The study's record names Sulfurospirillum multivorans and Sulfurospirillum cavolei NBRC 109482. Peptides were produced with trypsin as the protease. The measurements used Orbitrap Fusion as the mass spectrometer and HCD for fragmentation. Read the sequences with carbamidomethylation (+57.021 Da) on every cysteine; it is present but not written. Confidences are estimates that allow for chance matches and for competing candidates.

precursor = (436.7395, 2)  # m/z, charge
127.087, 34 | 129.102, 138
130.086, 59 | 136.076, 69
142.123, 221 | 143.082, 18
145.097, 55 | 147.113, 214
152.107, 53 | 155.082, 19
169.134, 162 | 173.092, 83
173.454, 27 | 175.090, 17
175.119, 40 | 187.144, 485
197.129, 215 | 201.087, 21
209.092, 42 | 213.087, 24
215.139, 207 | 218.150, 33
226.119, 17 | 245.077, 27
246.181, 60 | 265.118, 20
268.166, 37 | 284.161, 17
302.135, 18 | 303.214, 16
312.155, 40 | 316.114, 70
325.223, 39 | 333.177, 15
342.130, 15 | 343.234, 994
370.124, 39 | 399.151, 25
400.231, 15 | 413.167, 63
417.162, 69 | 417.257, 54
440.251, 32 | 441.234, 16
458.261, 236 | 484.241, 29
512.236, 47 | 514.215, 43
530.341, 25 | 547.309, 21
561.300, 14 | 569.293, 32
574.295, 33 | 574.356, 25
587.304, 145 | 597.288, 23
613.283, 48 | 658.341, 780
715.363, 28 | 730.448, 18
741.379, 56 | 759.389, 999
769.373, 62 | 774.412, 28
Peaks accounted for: 147.113 [y1] | 246.181 [y2] | 343.234 [y3] | 458.261 [y4] | 587.304 [y5] | 658.341 [y6] | 759.389 [y7] | 215.139 [b2] | 129.102 [y1-H2O] | 130.086 [y1-NH3] | 325.223 [y3-H2O] | 440.251 [y4-H2O] | 441.234 [y4-NH3] | 569.293 [y5-H2O] | 741.379 [y7-H2O] | 197.129 [b2-H2O] | 268.166 [b3-H2O] | 512.236 [b5-H2O] | 187.144 [a2] | 145.097 [internal TA-CO] | 155.082 [internal TA-H2O] | 173.092 [internal TA] | 201.087 [internal AE] | 213.087 [internal DP] | 245.077 [internal ED] | 302.135 [internal TAE] | 312.155 [internal DPV] | 316.114 [internal AED] | 342.130 [internal EDP] | 413.167 [internal AEDP] | 417.162 [internal TAED]
Potential peptides:
1) ITAEDPVK (99%)
Chemical formula: C38H65N9O14; Share of listed intensity explained: 80%; Cleavages seen: 7 of 7; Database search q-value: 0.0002; Measured neutral mass: 871.464 Da